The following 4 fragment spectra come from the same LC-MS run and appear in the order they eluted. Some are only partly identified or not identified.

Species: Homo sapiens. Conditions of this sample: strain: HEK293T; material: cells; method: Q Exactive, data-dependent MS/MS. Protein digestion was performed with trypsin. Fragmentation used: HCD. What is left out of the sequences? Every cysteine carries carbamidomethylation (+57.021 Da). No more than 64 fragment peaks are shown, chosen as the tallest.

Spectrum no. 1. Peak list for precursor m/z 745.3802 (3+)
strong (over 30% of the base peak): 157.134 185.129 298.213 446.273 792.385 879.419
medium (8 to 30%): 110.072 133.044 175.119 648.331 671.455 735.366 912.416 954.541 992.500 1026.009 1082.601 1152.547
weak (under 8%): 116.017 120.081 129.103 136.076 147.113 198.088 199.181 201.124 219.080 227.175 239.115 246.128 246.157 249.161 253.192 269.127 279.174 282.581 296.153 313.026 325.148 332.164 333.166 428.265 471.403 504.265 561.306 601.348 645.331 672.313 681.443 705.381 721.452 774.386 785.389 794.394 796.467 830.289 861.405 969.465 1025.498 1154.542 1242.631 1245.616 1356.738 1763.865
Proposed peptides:
1. ALLLNRDGTQCLSGSSDGTIR (0.99)
Peaks accounted for:
imm(C(cam))	133.04
a2	157.13
y1	175.12
b2	185.13
internal LL-CO	199.18
internal LS	201.12
internal LL	227.18
b3	298.21
y4-H2O	428.27
y4	446.27
y5	561.31
y6	648.33
b6	681.44
y7	735.37
y8-H2O	774.39
b15-NH3++	785.39
y8	792.39
b7	796.47
y9-H2O	861.41
y9	879.42
y17++	912.42
b9	954.54
y10	992.50
y19++	1025.50
b10	1082.60
y11	1152.55
b11	1242.63

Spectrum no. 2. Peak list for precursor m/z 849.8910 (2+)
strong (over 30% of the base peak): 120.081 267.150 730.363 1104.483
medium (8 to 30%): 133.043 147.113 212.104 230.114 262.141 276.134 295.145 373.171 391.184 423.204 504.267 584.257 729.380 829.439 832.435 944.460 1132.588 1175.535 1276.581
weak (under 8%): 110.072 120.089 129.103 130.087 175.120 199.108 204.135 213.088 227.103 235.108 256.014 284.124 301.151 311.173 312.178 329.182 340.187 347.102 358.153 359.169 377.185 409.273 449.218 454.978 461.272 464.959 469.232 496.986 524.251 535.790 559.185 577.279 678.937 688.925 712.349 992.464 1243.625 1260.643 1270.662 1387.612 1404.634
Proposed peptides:
1. FFQTACDVPELQ(+0.98)DK (0.99)
Peaks accounted for:
imm(F)	120.08
y1-H2O	129.10
y1-NH3	130.09
imm(C(cam))	133.04
y1	147.11
internal PE-CO	199.11
internal QT-H2O	212.10
internal PE	227.10
internal QT	230.11
y2	262.14
a2	267.15
internal FQ	276.13
b2	295.15
internal QTA	301.15
internal PEL	340.19
internal ACD	347.10
y3-H2O	373.17
internal FQT	377.19
y3	391.18
b3	423.20
internal PELQ(+0.98)	469.23
y4	504.27
b4	524.25
b5-H2O	577.28
internal PELQ(+0.98)D	584.26
y6-H2O	712.35
y6	730.36
y7	829.44
y8	944.46
y9	1104.48
y10	1175.54
y11	1276.58
y12-NH3	1387.61
y12	1404.63

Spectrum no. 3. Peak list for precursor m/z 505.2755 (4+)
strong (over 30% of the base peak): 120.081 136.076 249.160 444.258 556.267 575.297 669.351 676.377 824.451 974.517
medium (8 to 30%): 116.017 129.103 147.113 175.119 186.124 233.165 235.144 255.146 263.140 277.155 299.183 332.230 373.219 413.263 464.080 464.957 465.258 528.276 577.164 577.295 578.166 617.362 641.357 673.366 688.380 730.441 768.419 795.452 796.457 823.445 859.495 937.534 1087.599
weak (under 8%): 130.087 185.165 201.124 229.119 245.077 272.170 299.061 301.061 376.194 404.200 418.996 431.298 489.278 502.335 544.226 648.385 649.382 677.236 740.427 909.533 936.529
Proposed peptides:
1. ARAPCIVYIDEIDAVGKK (0.99)
Peaks accounted for:
y1-H2O	129.10
y1-NH3	130.09
imm(Y)	136.08
y1	147.11
b3	299.18
y3	332.23
y4	431.30
y5	502.34
b5	556.27
y6	617.36
a6	641.36
b6	669.35
precursor+++	673.37
y7	730.44
a7	740.43
b7	768.42
y8	859.50
y9	974.52
y10	1087.60

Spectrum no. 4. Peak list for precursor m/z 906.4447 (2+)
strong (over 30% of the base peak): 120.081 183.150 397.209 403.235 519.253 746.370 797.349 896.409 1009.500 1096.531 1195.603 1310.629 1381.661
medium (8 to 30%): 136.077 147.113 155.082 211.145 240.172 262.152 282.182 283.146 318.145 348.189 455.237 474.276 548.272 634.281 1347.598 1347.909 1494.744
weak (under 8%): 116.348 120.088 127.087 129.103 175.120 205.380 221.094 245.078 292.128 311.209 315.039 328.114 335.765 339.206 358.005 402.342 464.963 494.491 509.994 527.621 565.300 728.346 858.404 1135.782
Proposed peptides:
1. YGPIADVSIVYDQQ(+0.98)SR (0.60)
2. YGPIADVSIVYDQ(+0.98)QSR (0.40)
Positional isomers that this scan does not fully resolve.
Peaks accounted for, assuming the first:
internal GP-CO	127.09
imm(Y)	136.08
internal GP	155.08
y1	175.12
internal PI-CO	183.15
internal PI	211.15
b2	221.09
y2	262.15
internal PIA	282.18
b3	318.15
internal GPIA	339.21
internal PIAD	397.21
y4	519.25
y5	634.28
y6	797.35
y7	896.41
y8	1009.50
y9	1096.53
y10	1195.60
y11	1310.63
y12	1381.66
y13	1494.74